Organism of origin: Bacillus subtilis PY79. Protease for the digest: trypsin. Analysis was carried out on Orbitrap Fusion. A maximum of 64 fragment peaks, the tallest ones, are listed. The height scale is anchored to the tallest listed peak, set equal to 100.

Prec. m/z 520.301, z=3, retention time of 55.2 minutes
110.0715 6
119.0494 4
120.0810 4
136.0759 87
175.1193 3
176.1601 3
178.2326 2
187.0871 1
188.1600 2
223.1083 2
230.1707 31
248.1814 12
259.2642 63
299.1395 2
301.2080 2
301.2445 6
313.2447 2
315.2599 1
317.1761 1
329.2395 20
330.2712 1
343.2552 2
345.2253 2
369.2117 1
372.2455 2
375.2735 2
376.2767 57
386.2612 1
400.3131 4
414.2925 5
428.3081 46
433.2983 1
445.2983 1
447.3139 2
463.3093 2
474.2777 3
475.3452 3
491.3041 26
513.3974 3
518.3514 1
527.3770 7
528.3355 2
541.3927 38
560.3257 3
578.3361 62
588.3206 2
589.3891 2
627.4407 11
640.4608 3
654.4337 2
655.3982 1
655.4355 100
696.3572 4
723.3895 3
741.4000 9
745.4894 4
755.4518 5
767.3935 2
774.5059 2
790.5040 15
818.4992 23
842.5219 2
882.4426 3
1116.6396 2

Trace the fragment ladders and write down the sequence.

Neutral precursor mass: 1557.881 Da, from m/z 520.301 at charge 3+.

With water plus a proton (19.018) as the starting point, the y ladder from the C-terminus reads:
y1 376.2767: +357.2589 = K(+229.16)
y2 491.3041: +115.0274 = tentatively D
y3 578.3361: +87.0320 = S
y4 741.4000: +163.0639 = Y
From the final y ion to the full peptide (MH+): 817.49 = an unresolved gap

b ladder from the N-terminus, baseline proton = 1.007:
b1 329.2395: +328.2322 = V with the terminal +229.16
b2 428.3081: +99.0686 = V
b3 541.3927: +113.0846 = L/I
b4 655.4355: +114.0428 = N
b5 818.4992: +163.0637 = Y

Combined: (+229.16)-VVLNYYS[115.0274 Da]K(+229.16). These steps give only the mass of each gap. Mass does not tell L from I, so L stands for either.

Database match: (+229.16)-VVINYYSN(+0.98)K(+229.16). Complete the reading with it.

115.0274 = N(+0.98) (calculated 115.027)
Calculated mass 1557.881 Da; observed 1557.881 Da.

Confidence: 0.99
Matched peaks: 136.0759 Y immonium, 230.1707 cleaved tag, 301.2445 a1, 329.2395 b1, 376.2767 y1, 400.3131 a2, 428.3081 b2, 474.2777 y2-NH3, 491.3041 y2, 513.3974 a3, 541.3927 b3, 560.3257 y3-H2O, 578.3361 y3, 627.4407 a4, 655.4355 b4, 723.3895 y4-H2O, 741.4000 y4, 790.5040 a5, 818.4992 b5